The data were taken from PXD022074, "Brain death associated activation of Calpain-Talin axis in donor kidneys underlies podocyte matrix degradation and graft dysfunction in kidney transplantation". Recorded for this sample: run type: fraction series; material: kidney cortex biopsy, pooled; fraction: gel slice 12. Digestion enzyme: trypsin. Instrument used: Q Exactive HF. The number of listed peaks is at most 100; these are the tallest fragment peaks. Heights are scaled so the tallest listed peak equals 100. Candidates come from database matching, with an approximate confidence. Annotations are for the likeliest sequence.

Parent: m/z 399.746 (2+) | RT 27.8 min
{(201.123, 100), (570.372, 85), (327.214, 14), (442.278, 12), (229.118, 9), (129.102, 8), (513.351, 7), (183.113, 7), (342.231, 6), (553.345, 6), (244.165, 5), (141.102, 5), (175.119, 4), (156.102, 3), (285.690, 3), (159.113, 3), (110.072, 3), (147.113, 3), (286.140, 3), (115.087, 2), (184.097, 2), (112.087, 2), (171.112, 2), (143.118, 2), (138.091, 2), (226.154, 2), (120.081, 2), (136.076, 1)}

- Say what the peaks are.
  - 112.087: immonium R-NH3
- 129.102: y1-H2O
- 143.118: int(LG-CO)
- 147.113: y1
- 171.112: int(LG)
- 201.123: a2
- 226.154: y2-H2O
- 229.118: b2
- 244.165: y2
- 285.690: y5²⁺
- 286.140: b3
- 327.214: int(GLR)
- 342.231: y6²⁺
- 513.351: y4
- 553.345: y5-NH3
- 570.372: y5

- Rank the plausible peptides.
  DLGLRPK [99%]

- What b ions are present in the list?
  b2 and b3.

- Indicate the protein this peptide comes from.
  Carboxypeptidase Q (CPQ, Q9Y646), residues 319 to 325.